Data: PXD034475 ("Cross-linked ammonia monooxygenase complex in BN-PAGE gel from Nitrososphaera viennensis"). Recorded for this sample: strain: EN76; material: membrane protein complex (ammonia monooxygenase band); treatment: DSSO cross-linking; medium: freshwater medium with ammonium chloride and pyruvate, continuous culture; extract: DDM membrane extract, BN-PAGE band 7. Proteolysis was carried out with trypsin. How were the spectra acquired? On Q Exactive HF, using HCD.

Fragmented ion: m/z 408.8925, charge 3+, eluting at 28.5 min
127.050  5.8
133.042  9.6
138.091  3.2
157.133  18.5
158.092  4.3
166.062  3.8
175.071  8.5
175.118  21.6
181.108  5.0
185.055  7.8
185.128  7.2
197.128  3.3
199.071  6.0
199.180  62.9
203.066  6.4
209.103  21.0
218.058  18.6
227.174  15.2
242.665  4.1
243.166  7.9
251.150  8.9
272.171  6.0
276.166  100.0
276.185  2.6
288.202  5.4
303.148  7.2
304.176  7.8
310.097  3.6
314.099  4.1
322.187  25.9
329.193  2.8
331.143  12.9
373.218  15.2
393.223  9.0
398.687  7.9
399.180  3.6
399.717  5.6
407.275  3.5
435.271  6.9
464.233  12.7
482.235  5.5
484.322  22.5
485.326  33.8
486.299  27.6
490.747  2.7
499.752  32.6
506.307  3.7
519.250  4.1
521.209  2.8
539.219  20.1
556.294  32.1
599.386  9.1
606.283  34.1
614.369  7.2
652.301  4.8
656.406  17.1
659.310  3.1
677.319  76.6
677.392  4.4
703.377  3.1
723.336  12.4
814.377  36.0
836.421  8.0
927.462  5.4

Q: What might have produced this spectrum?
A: LLAIHASQDTR
Probability: 99%

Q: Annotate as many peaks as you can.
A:
mz,ion
157.133,int(LA-28)
158.092,y1-17
175.118,y1
181.108,int(HA-28)
185.128,int(LA)
199.180,a2
209.103,int(HA)
227.174,b2
251.150,int(IH)
276.166,y2
322.187,int(AIH)
393.223,int(AIHA)
398.687,y7-18^2+
399.180,y7-17^2+
435.271,int(LAIH)
464.233,y8^2+
490.747,y9-18^2+
499.752,y9^2+
519.250,y4
556.294,y10^2+
606.283,y5
659.310,y6-18
677.319,y6
814.377,y7
927.462,y8

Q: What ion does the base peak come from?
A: The identity of the m/z 276.166 peak is y2: the last 2 residues (TR), charge 1+.

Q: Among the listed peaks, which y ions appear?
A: y1, y2, y4, y5, y6, y7, y8, y9 and y10.

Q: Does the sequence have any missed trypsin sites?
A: Zero.

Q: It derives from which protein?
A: Putative dephospho-CoA kinase, CoaE (NVIE_025120, A0A060HTJ2), residues 111 to 121.